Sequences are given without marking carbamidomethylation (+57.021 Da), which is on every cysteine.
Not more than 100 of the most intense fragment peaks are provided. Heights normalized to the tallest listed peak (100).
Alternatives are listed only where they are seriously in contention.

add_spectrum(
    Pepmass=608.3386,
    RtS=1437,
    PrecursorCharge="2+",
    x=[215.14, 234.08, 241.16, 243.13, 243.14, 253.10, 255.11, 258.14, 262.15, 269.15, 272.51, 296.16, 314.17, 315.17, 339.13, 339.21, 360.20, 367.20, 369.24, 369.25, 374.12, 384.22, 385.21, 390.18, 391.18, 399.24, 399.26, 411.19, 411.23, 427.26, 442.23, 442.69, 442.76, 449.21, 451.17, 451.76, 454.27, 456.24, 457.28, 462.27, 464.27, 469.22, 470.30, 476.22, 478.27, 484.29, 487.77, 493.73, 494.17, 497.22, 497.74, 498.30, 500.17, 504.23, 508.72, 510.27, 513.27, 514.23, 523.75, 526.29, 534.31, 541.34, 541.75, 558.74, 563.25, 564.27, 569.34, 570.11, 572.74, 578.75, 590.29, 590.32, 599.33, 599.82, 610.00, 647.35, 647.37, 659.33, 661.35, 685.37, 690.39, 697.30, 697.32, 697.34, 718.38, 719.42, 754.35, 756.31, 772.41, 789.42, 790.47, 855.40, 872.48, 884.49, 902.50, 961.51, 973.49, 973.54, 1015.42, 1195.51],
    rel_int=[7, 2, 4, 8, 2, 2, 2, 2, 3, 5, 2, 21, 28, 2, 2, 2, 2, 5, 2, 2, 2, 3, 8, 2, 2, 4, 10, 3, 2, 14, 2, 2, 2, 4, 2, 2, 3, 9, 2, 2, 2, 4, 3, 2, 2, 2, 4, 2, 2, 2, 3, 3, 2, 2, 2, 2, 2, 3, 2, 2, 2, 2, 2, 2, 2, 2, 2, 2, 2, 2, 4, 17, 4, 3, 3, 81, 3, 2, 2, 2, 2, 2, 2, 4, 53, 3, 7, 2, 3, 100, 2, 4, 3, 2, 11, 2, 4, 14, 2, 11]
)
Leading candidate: LEAIAAGGATVSR, 99%
Molecular formula: C51H90N16O18 | Mass error: +0.6 ppm | Explained intensity: 66% | Cleavages seen: 8 of 12 | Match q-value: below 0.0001 | Species: Caulobacter vibrioides | Observed mass: 1214.663 Da
Fragment assignments:
a2: 215.14
b2: 243.13
y2: 262.15
b3-H2O: 296.16
b3: 314.17
y7-H2O++: 315.17
int. EAIA: 385.21
a4: 399.26
b4: 427.26
y10-H2O++: 442.76
y10++: 451.76
y4: 462.27
y11-H2O++: 478.27
b5: 498.30
y6: 590.32
prec-H2O++: 599.33
prec-NH3++: 599.82
y7: 647.35
y8: 718.38
y9: 789.42
y10-H2O: 884.49
y10: 902.50
y11: 973.54

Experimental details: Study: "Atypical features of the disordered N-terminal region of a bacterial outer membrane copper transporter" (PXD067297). The sample was obtained from Caulobacter vibrioides NA1000. The sample: strain: NA1000; medium: PYE. Cleavage enzyme: trypsin. The instrument in this experiment was timsTOF Pro.